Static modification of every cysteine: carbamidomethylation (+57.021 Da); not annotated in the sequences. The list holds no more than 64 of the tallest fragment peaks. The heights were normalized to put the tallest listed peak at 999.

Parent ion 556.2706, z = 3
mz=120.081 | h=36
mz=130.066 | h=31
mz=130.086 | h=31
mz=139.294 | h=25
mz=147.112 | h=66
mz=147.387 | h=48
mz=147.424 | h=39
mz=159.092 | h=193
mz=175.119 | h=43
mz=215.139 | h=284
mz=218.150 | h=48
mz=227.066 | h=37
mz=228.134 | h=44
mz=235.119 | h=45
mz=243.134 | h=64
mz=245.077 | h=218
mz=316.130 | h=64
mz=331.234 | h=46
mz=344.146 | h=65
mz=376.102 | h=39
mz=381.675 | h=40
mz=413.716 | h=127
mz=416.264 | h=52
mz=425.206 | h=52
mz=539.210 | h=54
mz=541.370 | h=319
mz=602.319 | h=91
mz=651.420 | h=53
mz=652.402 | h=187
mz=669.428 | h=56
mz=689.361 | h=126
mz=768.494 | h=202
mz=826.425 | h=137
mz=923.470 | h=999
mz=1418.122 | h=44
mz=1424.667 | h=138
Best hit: IEWEWPHSADGALR, firm, 99%
Mods: none
Formula: C76H107N21O22
Theoretical neutral mass: 1665.7900 Da
Mass error: +0.0 ppm
Intensity explained: 57%
Cleavages seen: 7 of 13
From protein: Transmembrane protein 131 (LOC113503111, A0A7E5WIX3)
Protein's organism: Trichoplusia ni
Stretches of unproven order: I1-E2, W3-W5, A9-D10, G11-L13
Matched peaks:
175.119,y1
416.264,y4
602.319,y6
689.361,y7
826.425,y8
413.716,y8(2+)
923.470,y9
1424.667,y12
243.134,b2
215.139,a2
235.119,internal PH
316.130,internal EW
159.092,imm. W

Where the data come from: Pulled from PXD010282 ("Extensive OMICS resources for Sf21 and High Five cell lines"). Organisms in this study: Spodoptera frugiperda and Trichoplusia ni. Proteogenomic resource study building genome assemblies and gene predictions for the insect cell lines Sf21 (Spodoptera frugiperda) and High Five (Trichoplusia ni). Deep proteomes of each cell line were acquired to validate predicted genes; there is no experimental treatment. Sample conditions: strain: High Five; material: cells; extract: tryptic peptides, high pH reversed-phase prefractionated; method: MaxQuant Andromeda peak list, HCD FTMS. For digestion, trypsin was used. Fragments with a clear isotope pattern were recalculated as singly charged ions.